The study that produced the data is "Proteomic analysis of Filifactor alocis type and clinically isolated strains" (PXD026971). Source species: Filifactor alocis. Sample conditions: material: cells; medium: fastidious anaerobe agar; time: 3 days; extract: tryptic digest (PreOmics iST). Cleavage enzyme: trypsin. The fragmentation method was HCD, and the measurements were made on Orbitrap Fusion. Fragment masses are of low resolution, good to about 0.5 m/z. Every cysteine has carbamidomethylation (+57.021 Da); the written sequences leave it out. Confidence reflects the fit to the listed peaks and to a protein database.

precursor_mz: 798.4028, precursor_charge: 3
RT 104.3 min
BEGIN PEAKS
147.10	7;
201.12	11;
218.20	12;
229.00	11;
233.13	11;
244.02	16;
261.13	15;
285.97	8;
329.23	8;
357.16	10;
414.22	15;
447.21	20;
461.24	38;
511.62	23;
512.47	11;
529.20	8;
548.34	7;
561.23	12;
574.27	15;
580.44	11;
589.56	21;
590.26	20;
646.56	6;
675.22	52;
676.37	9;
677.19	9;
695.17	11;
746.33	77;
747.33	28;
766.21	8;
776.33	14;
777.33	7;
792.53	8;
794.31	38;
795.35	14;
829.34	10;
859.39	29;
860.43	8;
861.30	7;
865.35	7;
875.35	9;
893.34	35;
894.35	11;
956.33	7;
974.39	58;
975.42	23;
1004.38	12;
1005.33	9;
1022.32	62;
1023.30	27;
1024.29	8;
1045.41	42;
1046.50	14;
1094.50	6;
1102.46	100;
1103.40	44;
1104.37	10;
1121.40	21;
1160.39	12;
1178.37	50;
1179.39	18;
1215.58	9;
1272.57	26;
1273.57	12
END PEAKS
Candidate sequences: {"M[+15.9949]LGFDDVVEVGLGADIATINEAK": "99%"}
Calculated mass: 2392.1832 Da
Explained intensity: 80%
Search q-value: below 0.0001
From protein: 4Fe-4S binding domain protein (HMPREF0389_01130, D6GSP3)
Taxon: Filifactor alocis
Precursor neutral mass: 2392.187 Da
Residues the ladder does not order: M1-L2, G3-D6, N20-A22
Peak annotations: [(1102.46, "y11"), (746.33, "y7"), (1022.32, "b9"), (974.39, "y9"), (675.22, "y6"), (1178.37, "b11"), (1103.40, "y11 13C"), (1045.41, "y10"), (461.24, "y4"), (794.31, "b7"), (893.34, "b8"), (859.39, "y8"), (747.33, "y7 13C"), (1023.30, "b9 13C"), (1272.57, "y13"), (975.42, "y9 13C"), (1121.40, "b10"), (589.56, "b11²⁺"), (447.21, "b8²⁺ or b4-H2O"), (1179.39, "b11 13C"), (574.27, "y5"), (261.13, "b2"), (1046.50, "y10 13C"), (795.35, "b7 13C"), (1273.57, "y13 13C"), (1160.39, "b11-H2O"), (1004.38, "b9-H2O"), (233.13, "b4²⁺ or a2"), (695.17, "b6"), (894.35, "b8 13C"), (1005.33, "b9-H2O 13C"), (677.19, "b6-H2O"), (676.37, "y6 13C"), (875.35, "b8-H2O"), (1215.58, "y12"), (860.43, "y8 13C"), (792.53, "parent-H2O³⁺"), (766.21, "a7"), (865.35, "a8"), (147.10, "y1"), (646.56, "b12²⁺")]